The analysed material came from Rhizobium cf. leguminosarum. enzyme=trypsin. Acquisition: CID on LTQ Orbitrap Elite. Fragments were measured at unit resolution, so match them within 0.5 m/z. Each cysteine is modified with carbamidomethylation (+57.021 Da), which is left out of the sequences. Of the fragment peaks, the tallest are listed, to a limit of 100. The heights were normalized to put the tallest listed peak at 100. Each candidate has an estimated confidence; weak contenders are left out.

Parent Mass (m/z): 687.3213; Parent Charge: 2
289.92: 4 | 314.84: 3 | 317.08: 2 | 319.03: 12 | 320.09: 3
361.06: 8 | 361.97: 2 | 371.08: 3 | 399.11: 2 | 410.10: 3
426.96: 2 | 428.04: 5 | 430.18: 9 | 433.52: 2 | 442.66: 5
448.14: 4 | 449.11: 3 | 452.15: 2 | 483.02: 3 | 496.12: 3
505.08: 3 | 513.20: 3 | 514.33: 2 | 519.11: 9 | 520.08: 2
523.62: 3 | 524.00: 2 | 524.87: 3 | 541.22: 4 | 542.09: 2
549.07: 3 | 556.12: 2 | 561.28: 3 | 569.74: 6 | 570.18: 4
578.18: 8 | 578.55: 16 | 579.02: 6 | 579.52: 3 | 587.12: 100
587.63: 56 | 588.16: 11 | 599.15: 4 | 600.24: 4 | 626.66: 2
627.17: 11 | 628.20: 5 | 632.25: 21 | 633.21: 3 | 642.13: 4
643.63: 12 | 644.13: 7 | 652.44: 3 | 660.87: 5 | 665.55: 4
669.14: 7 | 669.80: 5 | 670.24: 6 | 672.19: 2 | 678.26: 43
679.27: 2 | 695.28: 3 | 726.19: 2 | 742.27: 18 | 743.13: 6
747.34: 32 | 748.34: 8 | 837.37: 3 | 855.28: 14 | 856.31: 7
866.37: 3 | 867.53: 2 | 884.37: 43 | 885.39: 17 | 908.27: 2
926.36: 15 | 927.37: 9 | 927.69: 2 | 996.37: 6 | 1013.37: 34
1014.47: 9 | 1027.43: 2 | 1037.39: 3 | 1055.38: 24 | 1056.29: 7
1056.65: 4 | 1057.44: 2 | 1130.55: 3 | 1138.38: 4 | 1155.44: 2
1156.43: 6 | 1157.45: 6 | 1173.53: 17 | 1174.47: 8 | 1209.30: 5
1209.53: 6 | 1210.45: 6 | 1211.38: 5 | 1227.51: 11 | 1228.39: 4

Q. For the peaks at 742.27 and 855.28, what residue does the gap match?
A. The residue matching the gap of 113.01 is leucine or isoleucine (L/I), residue mass 113.08.

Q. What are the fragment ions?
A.
587.12  y10^2
678.26  precursor-H2O^2
884.37  y8
1013.37  y9
747.34  y7
1055.38  b9
632.25  y6
742.27  b6
885.39  y8+i
1173.53  y10
926.36  b8
855.28  b7
643.63  y11^2
319.03  y3
1227.51  b11
627.17  b5
519.11  y5
927.37  b8+i
430.18  y4-H2O
1014.47  y9+i
578.18  y10-H2O^2
1174.47  y10+i
361.06  b3
748.34  y7+i
856.31  b7+i
1056.29  b9+i
743.13  b6+i
996.37  y9-NH3
1209.53  b11-H2O
628.20  b5+i
1228.39  b11+i
1138.38  b10-H2O
448.14  y4
599.15  a5
837.37  b7-H2O
1037.39  b9-H2O
866.37  y8-H2O
633.21  y6+i
520.08  y5+i
1155.44  y10-H2O
908.27  b8-H2O
361.97  b3+i

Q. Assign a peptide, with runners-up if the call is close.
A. SLCEHDLAETAK, very strong

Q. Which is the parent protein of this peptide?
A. Phosphoglycerate kinase (pgk, A0A179BTC3, Rhizobium leguminosarum), residues 256 to 267; number of other genes with the same peptide: 2.

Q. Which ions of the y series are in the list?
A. y3, y4, y5, y6, y7, y8, y9, y10 and y11.

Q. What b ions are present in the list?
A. b3, b5, b6, b7, b8, b9 and b11.

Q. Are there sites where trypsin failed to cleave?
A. The peptide contains none.